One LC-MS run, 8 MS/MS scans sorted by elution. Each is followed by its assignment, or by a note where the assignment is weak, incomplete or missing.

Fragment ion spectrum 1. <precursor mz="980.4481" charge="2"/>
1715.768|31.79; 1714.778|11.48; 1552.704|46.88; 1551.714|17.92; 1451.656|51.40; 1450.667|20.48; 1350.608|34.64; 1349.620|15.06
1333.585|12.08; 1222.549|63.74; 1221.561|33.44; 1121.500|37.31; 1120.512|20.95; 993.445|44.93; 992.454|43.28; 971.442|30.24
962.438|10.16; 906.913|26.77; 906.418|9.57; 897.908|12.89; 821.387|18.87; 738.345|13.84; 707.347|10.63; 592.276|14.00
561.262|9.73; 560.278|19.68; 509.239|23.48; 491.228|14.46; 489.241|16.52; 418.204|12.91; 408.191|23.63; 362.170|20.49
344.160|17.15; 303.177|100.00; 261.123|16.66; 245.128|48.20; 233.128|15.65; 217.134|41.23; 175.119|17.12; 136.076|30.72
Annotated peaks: [(303.177, "y2"), (1222.549, "y11"), (1451.656, "y13"), (245.128, "b2"), (1552.704, "y14"), (993.445, "y9"), (217.134, "a2"), (1121.500, "y10"), (1350.608, "y12"), (1715.768, "y15"), (136.076, "imm(Y)"), (971.442, "precursor-H2O++"), (906.913, "y16++"), (408.191, "b3"), (509.239, "b4"), (362.170, "int(PYT)"), (560.278, "y5"), (821.387, "y7"), (344.160, "int(PYT-H2O)"), (175.119, "y1"), (261.123, "int(PY)"), (489.241, "y4"), (233.128, "int(PY-CO)"), (491.228, "b4-H2O"), (592.276, "b5-H2O"), (738.345, "b6"), (418.204, "y3"), (897.908, "y16-H2O++"), (1333.585, "y12-NH3"), (707.347, "y6")]
Candidate peptides:
- FPYTTQTQGN(deam)NFAADQR	moderate
- FPYTTQTQGNN(deam)FAADQR	very weak
- FPYTTQTQ(deam)GNNFAADQR	very weak

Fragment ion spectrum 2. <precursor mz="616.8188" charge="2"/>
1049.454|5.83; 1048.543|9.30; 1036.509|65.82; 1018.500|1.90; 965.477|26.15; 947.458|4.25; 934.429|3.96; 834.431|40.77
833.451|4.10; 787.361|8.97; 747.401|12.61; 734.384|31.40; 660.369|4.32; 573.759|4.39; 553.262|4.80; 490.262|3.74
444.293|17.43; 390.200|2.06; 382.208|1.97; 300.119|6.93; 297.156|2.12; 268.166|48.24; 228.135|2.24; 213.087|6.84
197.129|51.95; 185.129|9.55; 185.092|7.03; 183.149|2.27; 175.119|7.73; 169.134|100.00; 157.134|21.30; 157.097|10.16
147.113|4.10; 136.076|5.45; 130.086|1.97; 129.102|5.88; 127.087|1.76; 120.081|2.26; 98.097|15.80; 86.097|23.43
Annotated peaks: [(169.134, "a2"), (1036.509, "y10"), (197.129, "b2"), (268.166, "b3"), (834.431, "y8"), (965.477, "y9"), (86.097, "imm(L/I)"), (444.293, "y4"), (747.401, "y7"), (175.119, "y1"), (660.369, "y6"), (947.458, "y9-H2O"), (1018.500, "y10-H2O")]
Candidate peptides:
- (+26)-AVAMSSTDGLVR	moderate

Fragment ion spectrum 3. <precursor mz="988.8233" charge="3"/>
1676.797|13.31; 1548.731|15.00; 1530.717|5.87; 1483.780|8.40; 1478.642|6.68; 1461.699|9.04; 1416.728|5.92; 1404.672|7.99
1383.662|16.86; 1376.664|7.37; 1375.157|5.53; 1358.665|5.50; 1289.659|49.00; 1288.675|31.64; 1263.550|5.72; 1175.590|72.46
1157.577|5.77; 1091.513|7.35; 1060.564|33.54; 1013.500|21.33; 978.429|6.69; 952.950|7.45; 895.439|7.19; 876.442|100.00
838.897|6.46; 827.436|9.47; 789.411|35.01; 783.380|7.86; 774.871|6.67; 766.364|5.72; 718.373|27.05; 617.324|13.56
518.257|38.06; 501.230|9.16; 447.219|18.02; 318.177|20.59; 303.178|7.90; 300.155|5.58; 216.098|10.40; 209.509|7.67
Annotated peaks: [(876.442, "y9"), (1175.590, "y12"), (1289.659, "b12"), (518.257, "y5"), (789.411, "y8"), (1060.564, "y11"), (1288.675, "y13"), (718.373, "y7"), (1013.500, "b10"), (318.177, "y3"), (447.219, "y4"), (1383.662, "y27++"), (1548.731, "b15"), (617.324, "y6"), (1676.797, "b16"), (216.098, "int(SQ)"), (827.436, "b8"), (501.230, "y5-NH3"), (1461.699, "b14"), (1404.672, "b13"), (952.950, "b18++"), (895.439, "b17++"), (774.871, "b15++"), (838.897, "b16++"), (1416.728, "y14"), (1530.717, "b15-H2O"), (1157.577, "y12-H2O"), (300.155, "int(LDA)"), (1375.157, "y27-NH3++")]
Candidate peptides:
- VVSQADARGEYLS(fo)GSQLDALSATVAEGNK	moderate
- VVSQADARGEYLSGS(fo)QLDALSATVAEGNK	very weak

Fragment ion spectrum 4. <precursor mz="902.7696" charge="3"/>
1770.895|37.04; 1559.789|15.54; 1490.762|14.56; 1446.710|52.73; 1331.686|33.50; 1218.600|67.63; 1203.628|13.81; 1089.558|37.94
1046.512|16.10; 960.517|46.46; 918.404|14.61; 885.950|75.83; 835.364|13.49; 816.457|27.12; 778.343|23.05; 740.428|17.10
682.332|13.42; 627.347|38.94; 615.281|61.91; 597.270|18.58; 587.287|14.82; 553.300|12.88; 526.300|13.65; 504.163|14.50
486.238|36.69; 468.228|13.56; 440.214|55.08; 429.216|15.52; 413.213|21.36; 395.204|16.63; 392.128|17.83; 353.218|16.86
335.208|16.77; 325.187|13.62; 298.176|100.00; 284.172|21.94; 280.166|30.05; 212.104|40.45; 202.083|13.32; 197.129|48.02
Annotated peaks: [(298.176, "b3"), (885.950, "y15++"), (1218.600, "y10"), (615.281, "b6"), (440.214, "int(PNID)"), (1446.710, "y12"), (197.129, "b2"), (960.517, "y8"), (212.104, "int(PN)"), (627.347, "y5"), (1089.558, "y9"), (1770.895, "y15"), (486.238, "b5"), (1331.686, "y11"), (280.166, "b3-H2O"), (778.343, "b7"), (284.172, "y2"), (413.213, "y3"), (597.270, "b6-H2O"), (740.428, "y6"), (395.204, "y3-H2O"), (1046.512, "y18++"), (1559.789, "y13"), (429.216, "b4"), (587.287, "a6"), (918.404, "b9-H2O"), (526.300, "y4"), (325.187, "int(PNI)"), (468.228, "b5-H2O"), (835.364, "b8"), (553.300, "int(PNIDI)")]
Candidate peptides:
- (+26)-LGTMGEYGTPNIDIEEGYITIEHK	strong

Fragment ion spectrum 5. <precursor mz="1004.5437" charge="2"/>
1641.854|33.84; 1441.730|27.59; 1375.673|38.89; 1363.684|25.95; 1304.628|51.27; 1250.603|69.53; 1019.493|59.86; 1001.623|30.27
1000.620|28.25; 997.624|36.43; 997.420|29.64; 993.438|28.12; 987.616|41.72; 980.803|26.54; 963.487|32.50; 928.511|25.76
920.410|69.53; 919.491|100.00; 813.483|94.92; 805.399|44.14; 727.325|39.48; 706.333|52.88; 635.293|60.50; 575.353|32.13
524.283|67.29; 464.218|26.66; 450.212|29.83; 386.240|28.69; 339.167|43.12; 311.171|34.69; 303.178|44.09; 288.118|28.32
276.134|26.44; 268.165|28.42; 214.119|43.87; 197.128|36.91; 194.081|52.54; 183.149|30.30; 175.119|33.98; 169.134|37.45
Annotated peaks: [(919.491, "y17++"), (813.483, "y7"), (175.119, "y1"), (1641.854, "y15"), (268.165, "b3"), (1441.730, "y13"), (928.511, "y8")]
Candidate peptides:
- GIPVSLN(-nh3)GVM(ox)LDPVTLVER	very weak

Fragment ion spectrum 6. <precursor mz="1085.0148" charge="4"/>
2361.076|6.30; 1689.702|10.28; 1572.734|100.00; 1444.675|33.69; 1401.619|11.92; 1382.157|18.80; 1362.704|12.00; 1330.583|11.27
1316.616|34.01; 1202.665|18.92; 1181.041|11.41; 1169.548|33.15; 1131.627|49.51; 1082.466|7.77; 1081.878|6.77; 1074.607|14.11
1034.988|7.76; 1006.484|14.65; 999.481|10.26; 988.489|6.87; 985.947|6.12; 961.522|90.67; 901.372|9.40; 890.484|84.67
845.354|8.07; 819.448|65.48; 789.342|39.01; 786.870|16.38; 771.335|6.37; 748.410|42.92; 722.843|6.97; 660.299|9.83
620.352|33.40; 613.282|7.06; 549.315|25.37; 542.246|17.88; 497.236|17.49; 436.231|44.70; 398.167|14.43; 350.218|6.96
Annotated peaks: [(1572.734, "b13"), (961.522, "y10"), (890.484, "y9"), (819.448, "y8"), (1131.627, "y12"), (436.231, "y4"), (748.410, "y7"), (1316.616, "b11"), (1444.675, "b12"), (620.352, "y6"), (1169.548, "b10"), (549.315, "y5"), (1202.665, "y13"), (1382.157, "y27++"), (542.246, "int(PTVDE)"), (497.236, "int(PN(deam)GQV)"), (786.870, "b13++"), (1006.484, "b9"), (398.167, "int(QPN(deam)G)"), (1074.607, "y11"), (1362.704, "y14"), (1181.041, "b20++"), (660.299, "int(PN(deam)GQVY)"), (1034.988, "b18++"), (613.282, "int(PLSEDA)"), (722.843, "b12++"), (350.218, "b3"), (2361.076, "b20")]
Candidate peptides:
- IVHPTVDEDYFQQPN(deam)GQVYEPLSEDAC(cam)AGLAAAQALFGGR with an M+2 precursor	strong

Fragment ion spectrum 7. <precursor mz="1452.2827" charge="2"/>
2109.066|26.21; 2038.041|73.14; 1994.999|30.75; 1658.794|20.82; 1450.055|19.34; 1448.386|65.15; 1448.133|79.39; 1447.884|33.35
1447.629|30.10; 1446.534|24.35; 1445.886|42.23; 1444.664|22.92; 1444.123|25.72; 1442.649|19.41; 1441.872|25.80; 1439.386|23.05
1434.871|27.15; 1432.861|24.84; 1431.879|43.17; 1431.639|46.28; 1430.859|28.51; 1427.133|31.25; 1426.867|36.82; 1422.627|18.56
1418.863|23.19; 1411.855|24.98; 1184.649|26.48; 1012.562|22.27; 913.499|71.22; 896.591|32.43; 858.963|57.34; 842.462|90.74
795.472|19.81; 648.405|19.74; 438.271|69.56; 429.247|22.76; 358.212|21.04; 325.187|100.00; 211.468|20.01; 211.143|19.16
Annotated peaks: [(325.187, "b3"), (842.462, "y8"), (2038.041, "y21"), (913.499, "y9"), (438.271, "b4"), (1184.649, "y12"), (2109.066, "y22"), (429.247, "int(PLFA)"), (1012.562, "y10"), (358.212, "int(PLF)"), (795.472, "b7"), (648.405, "b6"), (211.143, "b2")]
Candidate peptides:
- (+26)-ALNLPLFAPDNAASNAITAVAPLGVEAEK	weak

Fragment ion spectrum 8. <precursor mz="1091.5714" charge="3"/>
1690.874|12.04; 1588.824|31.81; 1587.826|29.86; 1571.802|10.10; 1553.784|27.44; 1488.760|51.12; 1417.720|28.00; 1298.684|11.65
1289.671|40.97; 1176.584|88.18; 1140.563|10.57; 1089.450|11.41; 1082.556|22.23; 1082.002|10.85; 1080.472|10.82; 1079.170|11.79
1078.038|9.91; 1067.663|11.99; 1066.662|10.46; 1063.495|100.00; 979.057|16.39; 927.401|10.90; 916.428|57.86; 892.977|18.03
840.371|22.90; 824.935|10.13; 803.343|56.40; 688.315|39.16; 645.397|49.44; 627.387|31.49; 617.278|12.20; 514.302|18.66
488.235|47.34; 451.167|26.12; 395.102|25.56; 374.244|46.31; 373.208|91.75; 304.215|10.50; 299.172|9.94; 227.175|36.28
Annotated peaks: [(1063.495, "y9"), (373.208, "y3"), (1176.584, "y10"), (916.428, "y8"), (803.343, "y7"), (1488.760, "y13"), (645.397, "b6"), (488.235, "y4"), (374.244, "b3"), (1289.671, "y11"), (688.315, "y6"), (227.175, "b2"), (1588.824, "y14 M+1"), (627.387, "b6-H2O"), (1587.826, "y14"), (1417.720, "y12"), (1553.784, "b15-H2O"), (617.278, "y5"), (1571.802, "b15"), (299.172, "int(QVA)")]
Candidate peptides:
- IIFLGTPVDDQVADSIVAQLLFLDAEDPEK with an M+1 precursor	very strong

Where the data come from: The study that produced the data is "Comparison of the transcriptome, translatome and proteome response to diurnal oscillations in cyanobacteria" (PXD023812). Sample origin: Synechocystis sp. PCC 6803 substr. GT-I. Experimental condition: strain: PCC 6803 substrain GT-I; material: cells; medium: BG-11; setting: turbidostat photobioreactor, artificial day-night light regime, 7% CO2. Cleaved with trypsin. Instrument = Q Exactive HF; fragmentation = HCD.